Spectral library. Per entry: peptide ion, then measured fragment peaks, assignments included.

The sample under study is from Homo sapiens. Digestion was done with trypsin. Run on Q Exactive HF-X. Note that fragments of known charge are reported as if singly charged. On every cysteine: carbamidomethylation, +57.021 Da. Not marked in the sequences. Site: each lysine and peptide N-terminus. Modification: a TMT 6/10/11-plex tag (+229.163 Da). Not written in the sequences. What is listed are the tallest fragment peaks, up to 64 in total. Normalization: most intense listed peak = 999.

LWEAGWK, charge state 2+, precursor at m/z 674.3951
101.071 35
102.055 28 E immonium
110.071 118
112.087 21
116.071 20
120.081 260
133.043 17
136.076 126
155.126 26
156.124 24
158.093 30
158.136 17
159.092 82 W immonium
173.150 64
175.119 164
175.157 26
176.160 53
186.153 57
188.160 63
216.098 17
229.167 21
230.171 999 tag ion
248.181 194
276.167 46
313.244 25
315.260 159 a1
330.271 18
343.255 241 b1
367.230 23
376.277 181 y1
386.261 24
393.234 25
417.247 37
418.205 44
462.255 20
472.310 19
480.267 37
492.268 35
497.292 35
501.340 31 a2
529.335 75 b2
562.356 48 y2
580.332 25
608.326 105
619.379 88 y3
620.265 18
630.384 39 a3
658.378 127 b3
690.415 107 y4
707.395 36
729.415 54 b4
734.308 17
786.437 63 b5
819.460 58 y5
821.341 25
944.523 29 a6
972.516 17 b6
1005.539 98 y6
1101.708 40
1118.622 26
1190.660 255
1202.661 155
1347.790 270 precursor
1349.731 35
Reliability: 0.99

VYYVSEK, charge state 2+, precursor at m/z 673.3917
102.055 29 E immonium
110.071 80
120.081 26
136.076 66 Y immonium
155.126 17
156.124 17
158.137 17
173.150 72
175.119 72
175.157 34
176.160 54
186.153 41
188.160 51
221.129 20
229.167 28
230.171 999 tag ion
248.182 23
273.160 29
299.140 30
301.209 20
301.244 228 a1
303.224 22
313.245 20
315.260 16
327.135 25
329.240 283 b1
330.271 18
331.219 55
343.255 24
358.212 16
374.260 21
376.277 229 y1
402.256 62
447.312 16
464.308 36 a2
473.329 22
490.320 16
492.303 174 b2
505.320 48 y2
515.340 33
547.342 51
592.352 176 y3
627.373 45 a3
655.367 160 b3
660.426 71
687.389 100
691.421 88 y4
726.440 19 a4
754.436 74 b4
800.473 16
832.476 35
841.469 27 b5
854.485 81 y5
945.561 19
970.509 16 b6
971.526 21
1016.597 19
1017.549 122 y6
1116.614 24
1117.637 21
1171.646 22
1188.658 237
1191.673 106
1494.752 19
Reliability: 0.99

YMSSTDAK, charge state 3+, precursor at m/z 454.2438
101.071 39
104.053 63 M immonium
110.071 428
119.049 34
120.081 108
125.071 34
136.076 215 Y immonium
143.118 44
155.118 41
158.093 33
159.077 33
171.077 40
173.150 57
175.087 70
175.119 161
176.160 38
186.153 53
188.160 47
203.122 60
217.082 33
230.171 999 tag ion
248.181 35
313.244 46
330.271 40
343.255 35
365.239 69 a1
376.277 546 y1
393.234 286 b1
433.312 54
436.277 51
447.314 308 y2
487.309 40
491.282 50
496.281 41 a2
524.275 173 b2
532.379 33
544.330 36 y3-18
548.321 51
559.435 148
562.341 271 y3
583.312 40 a3
587.430 136
593.297 62 b3-18
606.357 104
611.307 97 b3
658.503 148
675.426 77
680.329 67 b4-18
686.498 91
762.411 33
771.587 49
774.494 49
799.582 53
985.646 38
1003.658 89
1046.666 75
1050.687 38
1052.680 112
1131.753 63
1203.792 419
1206.798 400
1360.851 61
1360.916 562
1387.911 45
Reliability: 0.99